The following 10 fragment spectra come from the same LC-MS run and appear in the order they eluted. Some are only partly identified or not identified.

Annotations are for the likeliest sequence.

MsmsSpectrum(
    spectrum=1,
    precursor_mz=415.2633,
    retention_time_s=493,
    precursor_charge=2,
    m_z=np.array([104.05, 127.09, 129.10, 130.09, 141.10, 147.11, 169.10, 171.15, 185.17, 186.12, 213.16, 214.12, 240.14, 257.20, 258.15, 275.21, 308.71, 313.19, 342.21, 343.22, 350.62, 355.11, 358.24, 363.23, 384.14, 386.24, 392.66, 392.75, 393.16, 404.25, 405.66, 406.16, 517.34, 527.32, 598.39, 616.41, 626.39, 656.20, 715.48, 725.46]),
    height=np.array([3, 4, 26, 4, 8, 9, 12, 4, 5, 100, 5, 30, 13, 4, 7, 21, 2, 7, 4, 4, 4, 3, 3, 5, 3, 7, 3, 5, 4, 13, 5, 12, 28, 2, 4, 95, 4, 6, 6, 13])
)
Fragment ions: {"y1-H2O": 129.10, "y1-NH3": 130.09, "y1": 147.11, "int(VL-CO)": 185.17, "a2": 186.12, "int(VL)": 213.16, "b2": 214.12, "int(EK-H2O)": 240.14, "y2-H2O": 257.20, "int(EK)": 258.15, "y2": 275.21, "y5++": 308.71, "b3": 313.19, "b6++": 342.21, "y6++": 358.24, "y3-H2O": 386.24, "y3": 404.25, "y4": 517.34, "y5-H2O": 598.39, "y5": 616.41, "y6": 715.48}
Peptide: NVVLEKK [0.90]

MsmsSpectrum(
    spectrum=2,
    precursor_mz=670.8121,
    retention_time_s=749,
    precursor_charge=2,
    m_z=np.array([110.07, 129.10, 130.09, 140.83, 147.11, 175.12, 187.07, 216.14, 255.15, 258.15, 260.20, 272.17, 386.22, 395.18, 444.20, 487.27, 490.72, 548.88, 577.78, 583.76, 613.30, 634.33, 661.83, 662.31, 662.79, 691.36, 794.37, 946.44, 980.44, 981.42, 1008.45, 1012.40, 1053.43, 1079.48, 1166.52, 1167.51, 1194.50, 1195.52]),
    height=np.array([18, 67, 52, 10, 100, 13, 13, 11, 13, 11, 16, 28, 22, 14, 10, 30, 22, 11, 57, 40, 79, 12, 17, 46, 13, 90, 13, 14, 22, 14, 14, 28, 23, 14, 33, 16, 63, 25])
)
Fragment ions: no ion series assigned
Peptide: no peptide assigned

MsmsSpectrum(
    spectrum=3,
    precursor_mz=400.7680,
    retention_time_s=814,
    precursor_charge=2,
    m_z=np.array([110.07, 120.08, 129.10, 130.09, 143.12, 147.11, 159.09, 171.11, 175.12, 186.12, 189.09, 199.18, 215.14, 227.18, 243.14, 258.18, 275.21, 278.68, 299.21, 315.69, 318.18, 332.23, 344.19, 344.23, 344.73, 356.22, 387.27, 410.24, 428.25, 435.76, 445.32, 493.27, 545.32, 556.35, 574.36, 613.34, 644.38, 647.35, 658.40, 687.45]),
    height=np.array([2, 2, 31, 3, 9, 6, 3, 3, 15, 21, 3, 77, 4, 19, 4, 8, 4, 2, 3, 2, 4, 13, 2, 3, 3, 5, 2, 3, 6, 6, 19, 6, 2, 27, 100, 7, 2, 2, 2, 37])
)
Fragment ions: {"y1-H2O": 129.10, "y1-NH3": 130.09, "int(AV-CO)": 143.12, "y1": 147.11, "int(AV)": 171.11, "a2": 199.18, "int(LE-CO)": 215.14, "b2": 227.18, "int(LE)": 243.14, "y2": 275.21, "y5-H2O++": 278.68, "int(AVK)": 299.21, "y6++": 344.23, "b3": 356.22, "int(EAVK)": 428.25, "y4": 445.32, "y5-H2O": 556.35, "y5": 574.36, "y6": 687.45}
Peptide: LLEAVKK [0.75]

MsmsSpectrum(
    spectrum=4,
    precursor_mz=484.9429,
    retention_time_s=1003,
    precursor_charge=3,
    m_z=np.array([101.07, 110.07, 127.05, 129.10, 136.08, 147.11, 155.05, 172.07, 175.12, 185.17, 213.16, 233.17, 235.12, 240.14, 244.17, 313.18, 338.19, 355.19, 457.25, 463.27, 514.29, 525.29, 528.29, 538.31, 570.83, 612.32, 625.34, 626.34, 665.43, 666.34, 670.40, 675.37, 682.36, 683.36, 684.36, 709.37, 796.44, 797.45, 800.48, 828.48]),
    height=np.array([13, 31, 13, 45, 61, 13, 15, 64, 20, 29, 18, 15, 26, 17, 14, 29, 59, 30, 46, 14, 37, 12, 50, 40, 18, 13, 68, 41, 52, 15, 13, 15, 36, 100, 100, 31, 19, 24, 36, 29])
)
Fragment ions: {"Imm-Y": 136.08, "y1": 175.12, "y7++": 313.18, "y5": 457.25, "b8++": 463.27, "y6": 528.29, "y7": 625.34, "a7": 800.48, "b7": 828.48}
Peptide: LLRPANYPAGAPGR [0.80]

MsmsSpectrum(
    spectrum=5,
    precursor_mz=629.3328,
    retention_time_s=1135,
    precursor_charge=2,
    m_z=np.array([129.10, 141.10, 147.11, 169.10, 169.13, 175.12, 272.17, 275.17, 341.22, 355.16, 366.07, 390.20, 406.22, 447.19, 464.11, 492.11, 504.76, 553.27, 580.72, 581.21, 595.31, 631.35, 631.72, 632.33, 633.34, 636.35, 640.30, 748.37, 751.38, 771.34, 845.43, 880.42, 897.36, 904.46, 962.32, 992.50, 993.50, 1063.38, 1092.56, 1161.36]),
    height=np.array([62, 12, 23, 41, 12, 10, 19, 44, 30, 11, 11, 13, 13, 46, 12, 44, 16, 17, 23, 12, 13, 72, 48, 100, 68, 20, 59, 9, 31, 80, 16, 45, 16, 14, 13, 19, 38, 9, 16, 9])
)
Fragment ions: no ion series assigned
Peptide: no peptide assigned

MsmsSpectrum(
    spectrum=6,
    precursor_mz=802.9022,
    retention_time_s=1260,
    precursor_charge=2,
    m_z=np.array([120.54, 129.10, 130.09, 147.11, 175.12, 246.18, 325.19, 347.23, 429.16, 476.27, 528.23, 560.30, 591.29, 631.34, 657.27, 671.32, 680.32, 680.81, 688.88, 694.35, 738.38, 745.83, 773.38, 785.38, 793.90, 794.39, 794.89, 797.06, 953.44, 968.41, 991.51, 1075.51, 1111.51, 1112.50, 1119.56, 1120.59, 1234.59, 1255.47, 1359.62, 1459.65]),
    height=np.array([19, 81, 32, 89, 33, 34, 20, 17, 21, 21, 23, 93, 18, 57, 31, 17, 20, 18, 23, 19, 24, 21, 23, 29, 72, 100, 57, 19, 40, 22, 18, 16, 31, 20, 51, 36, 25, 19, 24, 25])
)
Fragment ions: {"y1-H2O": 129.10, "y1-NH3": 130.09, "y1": 147.11, "y2": 246.18, "y3": 347.23, "y9++": 560.30, "b12-H2O++": 671.32, "b12++": 680.32, "y12-NH3++": 694.35, "y13++": 738.38, "prec-H2O++": 793.90, "prec-NH3++": 794.39, "b10": 1111.51, "y9": 1119.56, "y10": 1234.59, "b12": 1359.62}
Peptide: EAGIDPDRQEFTVK [0.80]

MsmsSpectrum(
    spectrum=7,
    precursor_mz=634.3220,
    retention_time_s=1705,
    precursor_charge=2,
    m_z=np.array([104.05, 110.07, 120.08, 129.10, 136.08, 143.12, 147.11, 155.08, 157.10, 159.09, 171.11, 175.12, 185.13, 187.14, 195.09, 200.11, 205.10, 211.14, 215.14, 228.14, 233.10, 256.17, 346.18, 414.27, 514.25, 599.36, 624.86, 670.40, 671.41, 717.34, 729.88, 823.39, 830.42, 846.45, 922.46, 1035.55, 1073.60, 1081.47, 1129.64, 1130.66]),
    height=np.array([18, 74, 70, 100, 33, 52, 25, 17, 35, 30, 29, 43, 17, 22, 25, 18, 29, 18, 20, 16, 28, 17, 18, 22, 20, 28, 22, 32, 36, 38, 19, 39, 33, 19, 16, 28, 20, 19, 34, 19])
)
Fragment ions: {"Imm-M": 104.05, "Imm-Y": 136.08, "y1": 175.12, "a2": 205.10, "b2": 233.10, "b3": 346.18, "y6": 823.39, "y7": 922.46, "y8": 1035.55}
Peptide: TMLVNEYIER [0.65]

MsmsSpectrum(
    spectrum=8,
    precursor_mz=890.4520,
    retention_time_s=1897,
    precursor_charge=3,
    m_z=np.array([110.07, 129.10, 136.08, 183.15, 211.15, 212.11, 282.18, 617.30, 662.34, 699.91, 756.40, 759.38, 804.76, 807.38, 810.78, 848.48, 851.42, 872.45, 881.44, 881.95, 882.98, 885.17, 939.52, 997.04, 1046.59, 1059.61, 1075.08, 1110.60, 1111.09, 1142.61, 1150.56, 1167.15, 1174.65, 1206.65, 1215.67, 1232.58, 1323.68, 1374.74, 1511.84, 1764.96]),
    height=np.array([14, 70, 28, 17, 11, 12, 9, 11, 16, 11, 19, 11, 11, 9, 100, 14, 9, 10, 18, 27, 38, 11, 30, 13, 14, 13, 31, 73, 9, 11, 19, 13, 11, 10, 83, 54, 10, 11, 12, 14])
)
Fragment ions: no ion series assigned
Peptide: no confident match

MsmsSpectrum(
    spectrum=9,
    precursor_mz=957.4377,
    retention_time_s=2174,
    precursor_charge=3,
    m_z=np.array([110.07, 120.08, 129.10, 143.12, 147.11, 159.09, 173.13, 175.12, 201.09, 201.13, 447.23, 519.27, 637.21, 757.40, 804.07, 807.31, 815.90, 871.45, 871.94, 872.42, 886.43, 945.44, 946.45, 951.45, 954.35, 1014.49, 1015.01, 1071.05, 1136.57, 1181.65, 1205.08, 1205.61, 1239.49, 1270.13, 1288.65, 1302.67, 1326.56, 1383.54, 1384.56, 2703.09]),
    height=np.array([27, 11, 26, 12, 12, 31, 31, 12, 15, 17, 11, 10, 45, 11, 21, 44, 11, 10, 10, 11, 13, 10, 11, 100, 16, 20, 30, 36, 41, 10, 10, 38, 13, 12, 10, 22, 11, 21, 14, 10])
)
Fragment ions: no ion series assigned
Peptide: unassigned

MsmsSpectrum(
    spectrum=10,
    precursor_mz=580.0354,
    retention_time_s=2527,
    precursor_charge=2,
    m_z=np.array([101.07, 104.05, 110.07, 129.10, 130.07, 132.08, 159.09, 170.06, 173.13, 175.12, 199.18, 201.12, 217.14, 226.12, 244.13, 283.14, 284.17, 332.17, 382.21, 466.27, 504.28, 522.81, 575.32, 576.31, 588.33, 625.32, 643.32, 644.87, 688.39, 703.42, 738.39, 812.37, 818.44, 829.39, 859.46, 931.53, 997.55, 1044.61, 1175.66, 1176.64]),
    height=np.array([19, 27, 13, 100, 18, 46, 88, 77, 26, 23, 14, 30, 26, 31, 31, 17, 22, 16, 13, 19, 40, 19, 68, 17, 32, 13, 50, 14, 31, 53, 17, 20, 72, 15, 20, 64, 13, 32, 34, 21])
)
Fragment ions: no ion series assigned
Peptide: not identified
A peptide near this m/z would explain some peaks: WADKVGGDISIMLLDKASLER, 4+, precursor 580.06. Ions: y1 175.12, y5 575.32, y7 818.44, b8 829.39, y8 931.53, y9 1044.61

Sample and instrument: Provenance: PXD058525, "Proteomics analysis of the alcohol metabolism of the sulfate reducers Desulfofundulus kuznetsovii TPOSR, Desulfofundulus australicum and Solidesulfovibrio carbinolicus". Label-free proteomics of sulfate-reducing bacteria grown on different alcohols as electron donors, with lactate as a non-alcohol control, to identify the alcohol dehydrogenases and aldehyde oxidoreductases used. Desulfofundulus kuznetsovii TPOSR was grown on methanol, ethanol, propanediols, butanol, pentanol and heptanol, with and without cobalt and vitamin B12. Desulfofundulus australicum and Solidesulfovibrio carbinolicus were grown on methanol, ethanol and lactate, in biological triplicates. Mid-exponential cells pelleted, sonicated, reduced (DTT), urea-denatured, acrylamide-alkylated, protein aggregation capture on magnetic beads, on-bead trypsin digestion, C8 cleanup; label-free nLC-MS/MS on Orbitrap Exploris 480. The sample: material: cells; genotype: wild type; treatment: electron donor: methanol; dose: 20 mM; medium: sulfate basal medium with cobalt and vitamin B12; time: mid-exponential phase. Enzymatic digestion was performed using trypsin. The peptide ions were fragmented by HCD; the mass spectrometer was Orbitrap Exploris 480.